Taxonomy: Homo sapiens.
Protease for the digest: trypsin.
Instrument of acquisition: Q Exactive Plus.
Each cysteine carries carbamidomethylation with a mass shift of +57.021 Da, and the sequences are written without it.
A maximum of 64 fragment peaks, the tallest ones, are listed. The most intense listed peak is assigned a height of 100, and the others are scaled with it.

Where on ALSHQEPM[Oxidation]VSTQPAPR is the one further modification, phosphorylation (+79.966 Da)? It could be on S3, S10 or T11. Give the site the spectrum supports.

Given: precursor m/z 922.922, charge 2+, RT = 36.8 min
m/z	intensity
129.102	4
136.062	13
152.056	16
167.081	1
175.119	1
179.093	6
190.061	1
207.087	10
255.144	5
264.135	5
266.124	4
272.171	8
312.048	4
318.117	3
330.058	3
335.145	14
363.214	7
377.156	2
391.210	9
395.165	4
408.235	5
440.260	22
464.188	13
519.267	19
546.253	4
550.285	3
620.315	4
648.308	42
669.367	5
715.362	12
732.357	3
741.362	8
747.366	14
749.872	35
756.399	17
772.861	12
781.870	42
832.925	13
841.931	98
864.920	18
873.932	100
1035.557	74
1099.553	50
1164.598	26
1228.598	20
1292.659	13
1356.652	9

The modification is on S3: ALS[Phospho]HQEPM[Oxidation]VSTQPAPR. It is S3, and not S10, that fits y7 at 756.399, y10 at 1099.553 and y11 at 1228.598. The ions y7 at 756.399, y10 at 1099.553 and y11 at 1228.598 fit S3 and not T11.

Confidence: 0.99
Peak assignments: y1 = 175.119 | y2 = 272.171 | y4 = 440.260 | y6 = 669.367 | y7 = 756.399 | y10 = 1099.553 | y10++ = 550.285 | y11 = 1228.598 | y12 = 1356.652 | y13++ = 747.366 | y2-NH3 = 255.144 | y10-CH4SO = 1035.557 | y11-CH4SO = 1164.598 | y12-CH4SO = 1292.659 | y13-CH4SO++ = 715.362 | y14-H3PO4++ = 781.870 | b4-H3PO4 = 391.210 | b5-H3PO4 = 519.267 | b6-H3PO4 = 648.308 | precursor-H3PO4++ = 873.932 | internal-HQ = 266.124 | internal-HQE-H2O = 377.156 | internal-HQE = 395.165